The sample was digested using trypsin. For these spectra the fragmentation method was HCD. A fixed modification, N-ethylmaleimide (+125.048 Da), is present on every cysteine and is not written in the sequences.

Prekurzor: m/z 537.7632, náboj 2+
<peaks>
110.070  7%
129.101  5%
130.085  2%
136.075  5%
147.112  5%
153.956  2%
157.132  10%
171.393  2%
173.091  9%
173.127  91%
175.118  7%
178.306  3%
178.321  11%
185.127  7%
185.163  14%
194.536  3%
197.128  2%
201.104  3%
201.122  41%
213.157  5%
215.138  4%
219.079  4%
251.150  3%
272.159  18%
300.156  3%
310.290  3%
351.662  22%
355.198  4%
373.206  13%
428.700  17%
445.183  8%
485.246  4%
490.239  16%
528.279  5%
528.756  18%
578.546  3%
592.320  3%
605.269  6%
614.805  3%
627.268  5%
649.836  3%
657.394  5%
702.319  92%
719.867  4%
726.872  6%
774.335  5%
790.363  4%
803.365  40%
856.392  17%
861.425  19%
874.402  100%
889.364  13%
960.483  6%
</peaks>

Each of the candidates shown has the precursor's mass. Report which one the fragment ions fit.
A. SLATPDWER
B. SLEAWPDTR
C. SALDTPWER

The answer is A. b and y ions with a match: 10 for A, 3 for B and 4 for C.

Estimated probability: 0.99
What each peak is: y(7) = 874.40 | y(5) = 702.32 | a(2) = 173.13 | b(2) = 201.12 | y(6) = 803.37 | y(5)²⁺ = 351.66 | b(3) = 272.16 | prec-H2O²⁺ = 528.76 | y(7)-H2O²⁺ = 428.70 | y(7)-H2O = 856.39 | y(3) = 490.24 | b(4) = 373.21 | int(AT) = 173.09 | y(1) = 175.12 | y(4) = 605.27 | y(8)-H2O²⁺ = 485.25 | b(4)-H2O = 355.20
Likely co-fragmented peptide: ALDFCHSR [z=2] - b(2) = 185.13 | b(3) = 300.16 | y(4) = 627.27 | y(5) = 774.34 | y(6) = 889.36